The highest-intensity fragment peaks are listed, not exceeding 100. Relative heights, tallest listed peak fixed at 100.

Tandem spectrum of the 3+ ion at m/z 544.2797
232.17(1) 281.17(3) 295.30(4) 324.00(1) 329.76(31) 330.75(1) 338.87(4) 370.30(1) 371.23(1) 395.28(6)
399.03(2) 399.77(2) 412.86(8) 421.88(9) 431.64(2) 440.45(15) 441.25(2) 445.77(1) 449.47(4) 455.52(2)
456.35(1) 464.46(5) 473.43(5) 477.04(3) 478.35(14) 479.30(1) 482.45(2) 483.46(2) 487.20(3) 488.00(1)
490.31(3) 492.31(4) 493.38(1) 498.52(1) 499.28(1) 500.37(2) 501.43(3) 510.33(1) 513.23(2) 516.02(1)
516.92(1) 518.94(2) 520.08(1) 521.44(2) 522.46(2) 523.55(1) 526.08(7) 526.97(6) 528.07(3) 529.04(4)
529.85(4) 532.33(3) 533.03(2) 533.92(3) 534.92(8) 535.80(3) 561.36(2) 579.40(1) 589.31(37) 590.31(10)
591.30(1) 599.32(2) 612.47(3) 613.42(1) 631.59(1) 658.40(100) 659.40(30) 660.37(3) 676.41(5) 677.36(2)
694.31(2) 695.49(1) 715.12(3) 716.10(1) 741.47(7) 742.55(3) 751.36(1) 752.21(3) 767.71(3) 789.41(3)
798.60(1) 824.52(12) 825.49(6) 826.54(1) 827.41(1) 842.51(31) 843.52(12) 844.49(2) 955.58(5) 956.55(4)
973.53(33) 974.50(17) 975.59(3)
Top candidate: KLQLEETMPS[-18.0106]PYGR, probability 85%
Monoisotopic mass: 1629.8185 Da | Precursor error: -0.7 ppm | Explained intensity: 58% | Bonds covered: 7 of 13 | Precursor neutral mass: 1629.817 Da | Stretches of unproven order: K1-L4, P11-R14
Labelled peaks: 492.31: y4, 561.36: y5, 658.40: y6, 329.76: y6^2, 789.41: y7, 483.46: b4, 612.47: b5, 741.47: b6, 842.51: b7, 421.88: b7^2, 973.53: b8, 824.52: b7-18, 412.86: b7-18^2, 955.58: b8-18, 478.35: b8-18^2, 493.38: y4+i, 613.42: b5+i, 659.40: y6+i, 742.55: b6+i, 843.52: b7+i, 974.50: b8+i

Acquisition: Origin (species): Homo sapiens. The sample: strain: HEK293 (protein source); material: recombinant deubiquitinated TOP2B protein, gel band; treatment: ERK2 kinase; method: nano C18 LC-MS/MS, LTQ-Orbitrap Velos Pro, CID top-10. Protein cleavage by trypsin. MS2 fragmentation method: CID. Fragment masses are of low resolution, good to about 0.5 m/z.